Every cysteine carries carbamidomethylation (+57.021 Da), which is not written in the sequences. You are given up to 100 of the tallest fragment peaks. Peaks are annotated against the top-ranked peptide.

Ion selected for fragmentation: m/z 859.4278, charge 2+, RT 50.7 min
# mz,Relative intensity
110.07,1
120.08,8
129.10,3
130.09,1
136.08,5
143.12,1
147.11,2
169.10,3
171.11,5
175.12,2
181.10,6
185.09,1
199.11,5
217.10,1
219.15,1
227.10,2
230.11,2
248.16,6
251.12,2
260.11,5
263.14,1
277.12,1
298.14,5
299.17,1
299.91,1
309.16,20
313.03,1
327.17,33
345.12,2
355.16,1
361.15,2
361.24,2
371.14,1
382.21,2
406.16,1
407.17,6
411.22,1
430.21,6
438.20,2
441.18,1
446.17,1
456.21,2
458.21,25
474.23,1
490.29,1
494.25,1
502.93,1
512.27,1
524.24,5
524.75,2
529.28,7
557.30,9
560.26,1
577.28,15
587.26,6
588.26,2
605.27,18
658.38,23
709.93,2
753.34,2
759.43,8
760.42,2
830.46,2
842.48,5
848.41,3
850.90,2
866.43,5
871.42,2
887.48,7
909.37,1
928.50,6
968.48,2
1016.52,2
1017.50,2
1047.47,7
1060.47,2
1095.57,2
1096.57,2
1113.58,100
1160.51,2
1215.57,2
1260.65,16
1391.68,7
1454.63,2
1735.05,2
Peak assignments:
mz,ion
120.08,Imm-F
129.10,y1-H2O
130.09,y1-NH3
147.11,y1
169.10,PA internal
171.11,a2
181.10,b2-H2O
199.11,b2
227.10,PE internal
230.11,TQ internal
248.16,y2
260.11,QM internal
298.14,PAE internal
299.17,a3
309.16,b3-H2O
327.17,b3
355.16,PEGA internal
361.24,y3
407.17,QMF internal
411.22,PAEI internal
430.21,a4
441.18,b4-NH3
456.21,PEGAT internal
458.21,b4
490.29,y4
512.27,PAEIT internal
557.30,y11^2
577.28,a5
587.26,b5-H2O
588.26,b5-NH3
605.27,b5
658.38,y6
759.43,y7
830.46,y8
887.48,y9
1016.52,y10
1060.47,b10
1095.57,y11-H2O
1096.57,y11-H2O 13C
1113.58,y11
1260.65,y12
1391.68,y13
Candidate: PTQMFPEGATPAEITK
Estimated probability: 99%
Modified residues: none | Molecular formula: C76H120N18O25S | Mass error: +1.0 ppm | Explained intensity: 79% | From protein: Protein AAR2 homolog (AAR2, Q9Y312) | Species: Homo sapiens | Neutral mass: 1716.841 Da | Order not shown by the fragments: P1-T2, P11-A12

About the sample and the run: Organism(s): Homo sapiens. The experiment used HCD for fragmentation.